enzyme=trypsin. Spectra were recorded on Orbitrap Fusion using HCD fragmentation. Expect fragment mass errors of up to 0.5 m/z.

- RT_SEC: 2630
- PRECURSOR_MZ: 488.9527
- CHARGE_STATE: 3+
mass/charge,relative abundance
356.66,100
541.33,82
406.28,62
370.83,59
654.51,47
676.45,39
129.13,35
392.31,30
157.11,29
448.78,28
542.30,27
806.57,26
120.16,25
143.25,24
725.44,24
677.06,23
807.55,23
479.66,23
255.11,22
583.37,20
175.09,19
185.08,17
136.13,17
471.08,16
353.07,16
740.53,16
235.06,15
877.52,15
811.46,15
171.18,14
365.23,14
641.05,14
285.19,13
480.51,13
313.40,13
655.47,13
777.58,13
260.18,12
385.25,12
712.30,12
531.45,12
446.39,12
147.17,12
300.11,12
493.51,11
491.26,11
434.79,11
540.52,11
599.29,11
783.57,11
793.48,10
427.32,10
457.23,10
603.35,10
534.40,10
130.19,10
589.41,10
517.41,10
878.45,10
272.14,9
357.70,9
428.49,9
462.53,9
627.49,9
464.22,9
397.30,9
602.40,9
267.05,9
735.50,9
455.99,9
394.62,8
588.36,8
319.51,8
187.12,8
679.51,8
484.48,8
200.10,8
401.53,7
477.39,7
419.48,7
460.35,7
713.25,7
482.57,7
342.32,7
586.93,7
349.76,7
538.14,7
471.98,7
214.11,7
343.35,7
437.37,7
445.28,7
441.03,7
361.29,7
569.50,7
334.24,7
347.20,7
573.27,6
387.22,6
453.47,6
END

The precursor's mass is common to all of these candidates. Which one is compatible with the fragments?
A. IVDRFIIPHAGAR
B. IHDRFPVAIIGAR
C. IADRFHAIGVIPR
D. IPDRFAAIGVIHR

It's C: IADRFHAIGVIPR. Count the b and y ions that match: 8 for A, 4 for B, 22 for C and 5 for D.

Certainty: almost certain, 99%
Assigned peaks: 541.33 = y5 | 406.28 = b7 2+ | 370.83 = b6 2+ | 654.51 = y6 | 676.45 = y12 2+ | 157.11 = a2 or y1-H2O | 542.30 = y5 iso1 | 120.16 = immonium F | 725.44 = y7 | 255.11 = y2-NH3 | 583.37 = y10 2+ | 175.09 = y1 | 185.08 = b2 | 811.46 = b7 | 641.05 = y11 2+ | 655.47 = y6 iso1 | 385.25 = y3 | 300.11 = b3 | 491.26 = b9 2+ | 603.35 = b5 | 272.14 = y2